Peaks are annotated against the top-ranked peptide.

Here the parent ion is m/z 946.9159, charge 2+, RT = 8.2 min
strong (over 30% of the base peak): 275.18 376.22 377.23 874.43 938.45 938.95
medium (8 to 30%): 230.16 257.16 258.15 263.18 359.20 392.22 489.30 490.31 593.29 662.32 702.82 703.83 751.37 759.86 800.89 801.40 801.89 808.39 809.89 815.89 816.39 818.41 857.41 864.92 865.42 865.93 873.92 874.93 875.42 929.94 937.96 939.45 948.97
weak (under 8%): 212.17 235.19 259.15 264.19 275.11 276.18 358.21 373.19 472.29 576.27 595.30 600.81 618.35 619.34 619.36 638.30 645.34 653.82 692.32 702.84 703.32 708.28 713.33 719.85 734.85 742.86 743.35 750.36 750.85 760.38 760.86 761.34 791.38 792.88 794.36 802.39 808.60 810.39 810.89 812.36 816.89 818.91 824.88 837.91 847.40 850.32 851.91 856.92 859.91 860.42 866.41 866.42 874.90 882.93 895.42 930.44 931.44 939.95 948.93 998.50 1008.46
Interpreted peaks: 275.18 y2 +QQ, 376.22 y3 +T, 489.30 y4 +I, 618.35 y5 +E, 998.50 y8 +HEN, 751.37 y13(2+), 815.89 y14(2+) +E, 263.18 b2 +YV, 392.22 b3 +E, 593.29 b5 +NS, 808.39 b7 +SQ, 895.42 b8 +S, 702.82 b12(2+), 809.89 b14(2+) +IT, 873.92 b15(2+) +Q, 257.16 y2-18, 358.21 y3-18, 359.20 y3-17, 472.29 y4-17, 576.27 b5-17, 662.32 b6-18, 791.38 b7-17, 235.19 a2, 937.96 parent-18(2+), 377.23 y3 isotope
Candidate peptides: {"YVENSSQSHENEITQQ": "99%"}
Elemental formula: C77H117N23O33
Mass error: -0.6 ppm
Measured neutral mass: 1891.817 Da
Termini: one end was not made by the enzyme

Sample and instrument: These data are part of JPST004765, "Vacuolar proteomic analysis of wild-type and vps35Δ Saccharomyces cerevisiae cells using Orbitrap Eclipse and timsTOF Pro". Source species: Saccharomyces cerevisiae. The sample: strain: BY4741; material: isolated vacuoles; genotype: wild type; time: stationary phase. The enzyme used for digestion was trypsin. Fragment masses are of low resolution, good to about 0.5 m/z.